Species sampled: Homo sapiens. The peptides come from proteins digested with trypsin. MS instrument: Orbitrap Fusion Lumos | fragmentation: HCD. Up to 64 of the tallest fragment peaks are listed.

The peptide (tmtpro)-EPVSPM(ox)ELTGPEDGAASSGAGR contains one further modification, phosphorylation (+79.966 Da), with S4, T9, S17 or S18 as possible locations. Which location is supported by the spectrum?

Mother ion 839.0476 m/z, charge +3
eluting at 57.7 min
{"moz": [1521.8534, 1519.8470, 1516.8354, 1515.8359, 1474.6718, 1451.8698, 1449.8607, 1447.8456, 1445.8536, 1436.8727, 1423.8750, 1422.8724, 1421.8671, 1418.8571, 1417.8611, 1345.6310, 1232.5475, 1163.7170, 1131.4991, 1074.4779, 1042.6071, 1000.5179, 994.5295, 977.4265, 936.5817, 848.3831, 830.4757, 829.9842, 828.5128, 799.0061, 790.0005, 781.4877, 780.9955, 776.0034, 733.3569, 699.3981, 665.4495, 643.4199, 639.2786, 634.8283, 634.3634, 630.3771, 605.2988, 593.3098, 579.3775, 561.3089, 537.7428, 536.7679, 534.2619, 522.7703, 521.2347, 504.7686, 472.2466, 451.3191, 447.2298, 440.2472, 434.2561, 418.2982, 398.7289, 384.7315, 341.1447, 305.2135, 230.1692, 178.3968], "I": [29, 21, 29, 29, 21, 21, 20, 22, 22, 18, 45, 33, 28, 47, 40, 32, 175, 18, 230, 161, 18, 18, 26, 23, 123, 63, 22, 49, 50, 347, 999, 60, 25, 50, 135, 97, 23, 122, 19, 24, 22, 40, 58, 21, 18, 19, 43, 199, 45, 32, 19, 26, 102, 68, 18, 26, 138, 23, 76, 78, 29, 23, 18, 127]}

Putting the modification on S4 matches y14 at 1232.5475, y15 at 1345.6310 and y16 at 1474.6718; putting it on T9 does not. The signal assigned to y12 at 1074.4779, y13 at 1131.4991 and y14 at 1232.5475 is compatible with S4 and not with S17. With the modification on S4 there is a fit to y12 at 1074.4779, y13 at 1131.4991 and y14 at 1232.5475; with it on S18 there is not. The modification lies on S4, hence (tmtpro)-EPVS(ph)PM(ox)ELTGPEDGAASSGAGR.

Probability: 0.99
Explained peaks:
mz,ion
1131.50,y13
1232.55,y14
1074.48,y12
434.26,b1
733.36,y9
699.40,b4-H3PO4
848.38,y10
605.30,y7
534.26,y6
537.74,y12++
630.38,b3
1345.63,y15
977.43,y11
305.21,whole tag
1474.67,y16
447.23,y5